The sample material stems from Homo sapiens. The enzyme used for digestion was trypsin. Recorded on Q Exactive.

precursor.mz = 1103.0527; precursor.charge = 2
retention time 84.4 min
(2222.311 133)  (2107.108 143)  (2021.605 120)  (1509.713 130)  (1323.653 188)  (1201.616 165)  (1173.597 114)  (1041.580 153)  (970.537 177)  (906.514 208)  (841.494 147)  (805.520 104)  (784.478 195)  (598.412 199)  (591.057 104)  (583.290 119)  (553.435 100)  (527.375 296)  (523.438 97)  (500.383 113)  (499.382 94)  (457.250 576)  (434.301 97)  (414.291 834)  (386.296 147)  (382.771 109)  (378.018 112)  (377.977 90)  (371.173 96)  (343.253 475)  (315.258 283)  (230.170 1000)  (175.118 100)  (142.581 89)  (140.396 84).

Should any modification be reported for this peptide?
Yes, as follows: a TMT 6/10/11-plex tag on the N-terminus, carbamidomethylation on C10 and phosphorylation on S15.

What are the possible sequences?
[TMT6plex]-LALAGEGEAC[Carbamidomethyl]PLLGS[Phospho]PGAGR - almost certain

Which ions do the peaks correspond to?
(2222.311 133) [?]  (2107.108 143) [?]  (2021.605 120) [?]  (1509.713 130) [y16-H3PO4]  (1323.653 188) [y14-H3PO4]  (1201.616 165) [b10]  (1173.597 114) [?]  (1041.580 153) [b9]  (970.537 177) [b8]  (906.514 208) [y10-H3PO4]  (841.494 147) [b7]  (805.520 104) [?]  (784.478 195) [b6]  (598.412 199) [b4]  (591.057 104) [?]  (583.290 119) [y7-H3PO4]  (553.435 100) [?]  (527.375 296) [b3]  (523.438 97) [?]  (500.383 113) [?]  (499.382 94) [a3]  (457.250 576) [y5]  (434.301 97) [?]  (414.291 834) [b2]  (386.296 147) [a2]  (382.771 109) [?]  (378.018 112) [?]  (377.977 90) [?]  (371.173 96) [internal-C[Carbamidomethyl]PL]  (343.253 475) [b1]  (315.258 283) [a1]  (230.170 1000) [whole tag]  (175.118 100) [y1]  (142.581 89) [?]  (140.396 84) [?].

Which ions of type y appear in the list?
y1 and y5.

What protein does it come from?
Interleukin-17 receptor A (IL17RA, Q96F46), residues 694 to 713.

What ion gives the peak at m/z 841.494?
It is b7 at m/z 841.494: the first 7 residues (LALAGEG), charge 1+.